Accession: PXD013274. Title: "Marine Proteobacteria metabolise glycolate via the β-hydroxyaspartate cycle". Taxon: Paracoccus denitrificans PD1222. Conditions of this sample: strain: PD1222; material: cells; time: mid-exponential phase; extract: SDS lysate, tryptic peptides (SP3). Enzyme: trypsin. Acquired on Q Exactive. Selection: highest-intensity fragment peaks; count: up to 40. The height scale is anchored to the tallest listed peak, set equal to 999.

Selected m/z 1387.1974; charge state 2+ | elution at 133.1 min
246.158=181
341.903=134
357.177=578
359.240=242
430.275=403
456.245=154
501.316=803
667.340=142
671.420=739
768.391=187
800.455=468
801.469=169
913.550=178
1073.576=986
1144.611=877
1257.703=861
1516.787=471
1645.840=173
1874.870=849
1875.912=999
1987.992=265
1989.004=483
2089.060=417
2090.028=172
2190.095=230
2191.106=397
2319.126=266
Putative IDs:
#1 GALDVGATTINDEMQLAC(cam)IEGIAALAR	0.99
Modifications: carbamidomethylation on C18; Calculated mass: 2772.3786 Da; Error: +0.6 ppm; Explained intensity: 78%; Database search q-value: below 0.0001; Protein match: Malate dehydrogenase (Oxaloacetate-decarboxylating) (NADP(+))., Phosphate acetyltransferase (Pden_2224, A1B472); Protein positions: 333-359; Neutral mass: 2772.380 Da; Residues the ladder does not order: G1-D4, G6-A7, I10-D12, M14-Q15, G21-I22, A26-R27
Fragment annotation:
- 246.158: y2+
- 357.177: b4+
- 359.240: y3+
- 430.275: y4+
- 456.245: b5+
- 501.316: y5+
- 667.340: b8-H2O+
- 671.420: y7+
- 768.391: b9-H2O+
- 800.455: y8+
- 913.550: y9+
- 1073.576: y10+
- 1144.611: y11+
- 1257.703: y12+
- 1516.787: y14+
- 1645.840: y15+
- 1987.992: y18+
- 1989.004: y18+ 13C
- 2089.060: y19+
- 2190.095: y20+
- 2191.106: y20+ 13C